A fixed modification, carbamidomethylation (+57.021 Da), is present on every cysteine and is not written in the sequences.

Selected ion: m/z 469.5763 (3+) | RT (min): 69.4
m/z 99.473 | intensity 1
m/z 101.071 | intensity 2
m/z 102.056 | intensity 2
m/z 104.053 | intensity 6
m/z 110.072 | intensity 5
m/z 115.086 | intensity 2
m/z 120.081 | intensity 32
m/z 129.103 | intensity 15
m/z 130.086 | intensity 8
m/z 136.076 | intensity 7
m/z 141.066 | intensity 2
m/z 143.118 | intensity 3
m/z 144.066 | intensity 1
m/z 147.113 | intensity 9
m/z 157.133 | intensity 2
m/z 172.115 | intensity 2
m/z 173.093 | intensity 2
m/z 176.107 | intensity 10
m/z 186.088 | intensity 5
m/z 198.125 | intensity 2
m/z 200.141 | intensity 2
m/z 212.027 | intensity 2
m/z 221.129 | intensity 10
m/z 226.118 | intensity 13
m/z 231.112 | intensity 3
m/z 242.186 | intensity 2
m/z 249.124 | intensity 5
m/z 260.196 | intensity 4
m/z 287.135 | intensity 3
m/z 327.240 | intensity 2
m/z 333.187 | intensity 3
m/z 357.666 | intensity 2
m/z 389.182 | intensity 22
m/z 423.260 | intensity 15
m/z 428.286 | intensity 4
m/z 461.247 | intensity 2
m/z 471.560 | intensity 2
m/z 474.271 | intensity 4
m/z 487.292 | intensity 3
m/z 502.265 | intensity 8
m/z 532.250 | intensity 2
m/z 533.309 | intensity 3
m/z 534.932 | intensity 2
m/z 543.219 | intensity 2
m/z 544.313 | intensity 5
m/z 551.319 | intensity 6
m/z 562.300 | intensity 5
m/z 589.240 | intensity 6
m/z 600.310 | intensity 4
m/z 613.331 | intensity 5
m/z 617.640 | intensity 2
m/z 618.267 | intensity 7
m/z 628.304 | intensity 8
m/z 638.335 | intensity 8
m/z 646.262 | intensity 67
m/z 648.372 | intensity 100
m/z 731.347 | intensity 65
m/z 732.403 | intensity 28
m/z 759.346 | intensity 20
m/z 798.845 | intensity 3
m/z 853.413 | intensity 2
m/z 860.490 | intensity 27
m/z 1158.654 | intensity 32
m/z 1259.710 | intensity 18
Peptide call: MDRGEGLPQYIK
Assignment confidence: 99%
PTMs: none
Calculated monoisotopic mass: 1405.7024 Da
Bonds covered: 8 of 11
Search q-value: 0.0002
What each peak is:
Q immonium 101.071
E immonium 102.056
M immonium 104.053
y1-H2O 129.103
y1-NH3 130.086
Y immonium 136.076
y1 147.113
y2-H2O 242.186
y2 260.196
internal PQY 389.182
y3 423.260
internal LPQY 502.265
y4-H2O 533.309
y4 551.319
b5 589.240
a6 618.267
y11²⁺ 638.335
b6 646.262
y5 648.372
a7 731.347
b7 759.346
Further peaks fit a co-eluting peptide: FTANIKGLTQASR, charge 3, m/z 469.60; its peaks: b2 249.124, y3 333.187, y4 461.247, b7 732.403, y8 860.490, y11 1158.654, y12 1259.710

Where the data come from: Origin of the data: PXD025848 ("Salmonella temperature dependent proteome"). The sample was obtained from Salmonella enterica subsp. enterica serovar Typhimurium str. 14028S. Conditions of this sample: strain: 14028s (NCTC 12023); genotype: wild type; material: whole cell lysate; treatment: growth temperature 20 °C; medium: LB medium. Proteolysis was carried out with trypsin. MS instrument: Q Exactive.